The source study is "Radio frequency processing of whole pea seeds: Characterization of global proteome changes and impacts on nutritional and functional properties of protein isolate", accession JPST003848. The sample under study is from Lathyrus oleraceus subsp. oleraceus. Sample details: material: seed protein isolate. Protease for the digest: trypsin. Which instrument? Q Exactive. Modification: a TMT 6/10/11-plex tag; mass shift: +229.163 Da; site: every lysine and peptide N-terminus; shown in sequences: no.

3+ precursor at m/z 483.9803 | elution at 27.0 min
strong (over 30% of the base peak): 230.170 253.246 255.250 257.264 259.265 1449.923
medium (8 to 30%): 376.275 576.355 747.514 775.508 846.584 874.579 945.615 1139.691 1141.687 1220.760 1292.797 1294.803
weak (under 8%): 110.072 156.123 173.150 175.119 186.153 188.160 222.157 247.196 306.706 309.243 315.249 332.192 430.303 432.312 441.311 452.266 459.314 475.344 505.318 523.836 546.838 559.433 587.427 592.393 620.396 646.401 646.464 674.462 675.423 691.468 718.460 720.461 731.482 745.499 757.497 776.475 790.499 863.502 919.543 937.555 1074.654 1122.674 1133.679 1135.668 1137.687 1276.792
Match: KSTVAEK [high, 99%]
Modified residues: only the fixed ones; Formula: C56[13C]12H119N12[15N]3O18; Calculated monoisotopic mass: 1448.9171 Da; Error: +1.3 ppm; Intensity explained: 34%; Bond coverage: 6 of 6; Precursor neutral mass: 1448.919 Da
Fragment annotation: 376.28 is y1; 505.32 is y2; 576.36 is y3; 675.42 is y4; 776.48 is y5; 863.50 is y6; 587.43 is b1; 674.46 is b2; 775.51 is b3; 874.58 is b4; 945.62 is b5; 1074.65 is b6; 757.50 is b3-18; 559.43 is a1; 646.46 is a2; 747.51 is a3; 846.58 is a4; 1449.92 is p; 230.17 is intact tag